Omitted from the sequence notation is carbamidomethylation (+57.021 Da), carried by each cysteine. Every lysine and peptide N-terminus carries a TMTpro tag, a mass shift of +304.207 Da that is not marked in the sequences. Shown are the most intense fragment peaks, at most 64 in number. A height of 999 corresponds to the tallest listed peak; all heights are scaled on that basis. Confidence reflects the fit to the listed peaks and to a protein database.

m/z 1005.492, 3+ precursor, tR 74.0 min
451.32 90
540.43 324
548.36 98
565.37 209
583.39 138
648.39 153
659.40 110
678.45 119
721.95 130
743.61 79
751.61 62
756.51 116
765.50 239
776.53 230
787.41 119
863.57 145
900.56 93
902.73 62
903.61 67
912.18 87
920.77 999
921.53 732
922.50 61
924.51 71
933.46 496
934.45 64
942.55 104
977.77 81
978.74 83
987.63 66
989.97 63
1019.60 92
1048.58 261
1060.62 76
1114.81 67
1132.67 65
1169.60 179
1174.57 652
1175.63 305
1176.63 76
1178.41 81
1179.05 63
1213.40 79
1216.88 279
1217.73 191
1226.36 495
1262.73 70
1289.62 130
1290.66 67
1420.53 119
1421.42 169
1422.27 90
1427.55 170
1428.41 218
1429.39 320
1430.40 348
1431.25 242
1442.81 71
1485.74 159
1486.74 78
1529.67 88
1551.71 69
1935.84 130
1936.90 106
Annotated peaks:
659.40,y6
787.41,y7 +Q
900.56,y8 +L
1060.62,y9 +C
1174.57,y10 +N
1289.62,y11 +D
1485.74,y13 +PV
743.61,y13++
1935.84,y17
1216.88,y21++
583.39,b2 +YD
540.43,b6++
648.39,b8++ +SE
1442.81,b9 +F
721.95,b9++
1529.67,b10 +S
765.50,b10++
863.57,b12++ +PV
920.77,b13++ +D
977.77,b14++ +N
1114.81,b16++ +CL
1178.41,b17++ +Q
1420.53,b22++
565.37,b2-H2O
912.18,b13-H2O++
1169.60,b17-H2O++
1262.73,b19-H2O++
1175.63,y10 M+1
1290.66,y11 M+1
1486.74,y13 M+1
1936.90,y17 M+1
Best candidate: YDRPQDSEFSPVDNCLQSVLGQR (very high)
Calculated mass: 3013.4524 Da; Bonds covered: 12 of 22; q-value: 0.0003; Species: Homo sapiens; Residues the ladder does not order: Y1-D2, R3-D6, S7-E8, P11-V12, S18-Q22

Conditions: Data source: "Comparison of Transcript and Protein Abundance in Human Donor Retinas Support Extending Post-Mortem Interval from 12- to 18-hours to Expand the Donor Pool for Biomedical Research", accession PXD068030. Species of origin: Homo sapiens. Recorded for this sample: material: retina (macular punch inferior to fovea); mixed in multiplex: post-mortem interval 12 h and 18 h, 7 donors; fraction: high pH fraction 23% acetonitrile. Digestion protease: trypsin. Setup: Orbitrap Eclipse, CID. Expect fragment mass errors of up to 0.5 m/z.